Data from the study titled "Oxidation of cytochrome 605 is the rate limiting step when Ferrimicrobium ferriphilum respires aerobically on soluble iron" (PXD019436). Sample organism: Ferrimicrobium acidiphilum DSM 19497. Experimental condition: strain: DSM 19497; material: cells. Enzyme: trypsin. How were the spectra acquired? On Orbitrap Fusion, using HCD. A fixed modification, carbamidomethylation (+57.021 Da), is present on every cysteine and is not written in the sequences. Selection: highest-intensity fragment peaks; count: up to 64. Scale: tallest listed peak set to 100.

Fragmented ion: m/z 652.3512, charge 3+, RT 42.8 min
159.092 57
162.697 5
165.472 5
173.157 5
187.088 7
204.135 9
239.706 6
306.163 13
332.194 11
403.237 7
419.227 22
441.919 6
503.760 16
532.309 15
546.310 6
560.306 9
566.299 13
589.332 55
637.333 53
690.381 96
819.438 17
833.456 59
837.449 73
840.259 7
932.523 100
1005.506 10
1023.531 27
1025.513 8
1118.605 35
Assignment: SDLLHAPVVWFTGLSGAGK [99%]
Molecular formula: C91H139N23O25
Calculated monoisotopic mass: 1954.0312 Da
Mass error: +0.3 ppm
Cleavages seen: 11 of 18
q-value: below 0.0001
Protein: Adenylyl-sulfate kinase (cysC, A0A0D8FQN5)
Neutral mass: 1954.032 Da
Order not shown by the fragments: S1-H5, P7-V8, G16-A17, G18-K19
Marked peaks: 204.135 = y(2); 332.194 = y(4); 419.227 = y(5); 532.309 = y(6); 589.332 = y(7); 690.381 = y(8); 837.449 = y(9); 1023.531 = y(10); 566.299 = b(5); 637.333 = b(6); 833.456 = b(8); 932.523 = b(9); 1118.605 = b(10); 819.438 = y(9)-H2O; 503.760 = y(10)-NH3++; 159.092 = imm(W)